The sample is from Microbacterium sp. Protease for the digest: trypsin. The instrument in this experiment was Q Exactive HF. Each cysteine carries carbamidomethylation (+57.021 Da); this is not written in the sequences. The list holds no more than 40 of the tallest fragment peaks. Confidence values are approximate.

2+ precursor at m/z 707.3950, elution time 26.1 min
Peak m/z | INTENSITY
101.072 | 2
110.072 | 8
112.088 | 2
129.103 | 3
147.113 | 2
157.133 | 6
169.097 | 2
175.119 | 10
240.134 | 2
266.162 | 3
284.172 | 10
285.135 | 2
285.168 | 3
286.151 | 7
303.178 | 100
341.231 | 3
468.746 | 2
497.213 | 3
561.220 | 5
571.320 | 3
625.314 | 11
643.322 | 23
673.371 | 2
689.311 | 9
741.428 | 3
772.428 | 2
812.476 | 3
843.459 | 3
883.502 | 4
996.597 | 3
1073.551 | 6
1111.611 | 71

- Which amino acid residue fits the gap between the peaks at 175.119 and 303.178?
  Gap: 128.059 | Match: glutamine (Q) | Residue mass: 128.059

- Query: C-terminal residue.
  Arginine (R).

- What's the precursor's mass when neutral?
  The expression (m/z − 1.00728) × 2 evaluates to 1412.775 Da.

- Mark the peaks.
  y(2) 303.178
b(11) 1111.611
y(1) 175.119
y(2)-NH3 286.151
y(10) 1073.551
a(2) 157.133
b(9) 883.502
y(8) 843.459
b(5) 571.320
b(3) 341.231
b(10) 996.597
b(7) 741.428
b(8) 812.476
y(2)-H2O 285.168
immonium Q 101.072
immonium R-NH3 112.088
y(6) 673.371
y(7) 772.428

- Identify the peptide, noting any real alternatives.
  1. ALRTEAVAAIDQR [99%]

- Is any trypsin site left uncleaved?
  1: after R3.

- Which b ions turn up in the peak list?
  b3, b5, b7, b8, b9, b10 and b11.

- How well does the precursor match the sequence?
  Calculation gives m/z 707.3941, hence an error of +1.3 ppm.